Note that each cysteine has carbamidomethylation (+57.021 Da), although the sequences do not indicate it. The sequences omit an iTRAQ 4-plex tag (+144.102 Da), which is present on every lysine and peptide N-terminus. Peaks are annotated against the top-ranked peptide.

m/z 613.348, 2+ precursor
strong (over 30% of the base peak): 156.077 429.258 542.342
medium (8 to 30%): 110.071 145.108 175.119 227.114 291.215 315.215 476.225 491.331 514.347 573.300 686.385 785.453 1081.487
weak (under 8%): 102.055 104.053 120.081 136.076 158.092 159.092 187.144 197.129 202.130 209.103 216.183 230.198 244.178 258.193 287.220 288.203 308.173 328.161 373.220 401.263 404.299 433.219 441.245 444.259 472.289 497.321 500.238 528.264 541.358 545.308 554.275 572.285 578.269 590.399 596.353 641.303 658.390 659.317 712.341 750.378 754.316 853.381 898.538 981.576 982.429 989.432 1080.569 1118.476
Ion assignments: [(102.06, "immonium E"), (110.07, "immonium H"), (145.11, "cleaved tag"), (156.08, "y1"), (209.10, "y2-H2O"), (227.11, "y2"), (230.20, "a1"), (258.19, "b1"), (287.22, "a2"), (315.22, "b2"), (328.16, "y3"), (441.25, "y4"), (444.26, "b3"), (545.31, "a4"), (573.30, "b4"), (658.39, "a5"), (686.39, "b5"), (785.45, "b6"), (898.54, "b7"), (981.58, "b8-H2O")]
Shortlist:
- IGEEIVITAH, probability 0.99
PTMs: only the fixed ones
Elemental formula: C52[13C]3H92N13[15N]O17
Backbone bonds with an ion: 9 of 9
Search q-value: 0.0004
From protein: Acyl-coenzyme A thioesterase 13 (Acot13, Q9CQR4)
Taxon: Mus musculus
Cleavage: one end was not made by the enzyme
Residues the ladder does not order: none

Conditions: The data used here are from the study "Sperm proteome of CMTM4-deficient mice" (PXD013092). The sample derives from Mus musculus. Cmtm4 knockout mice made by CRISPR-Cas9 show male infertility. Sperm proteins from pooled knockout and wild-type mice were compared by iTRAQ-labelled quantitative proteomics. Sample conditions: material: sperm; itraq mix: Cmtm4 knockout and wild type. Peptides were produced with trypsin as the protease. Run on Q Exactive.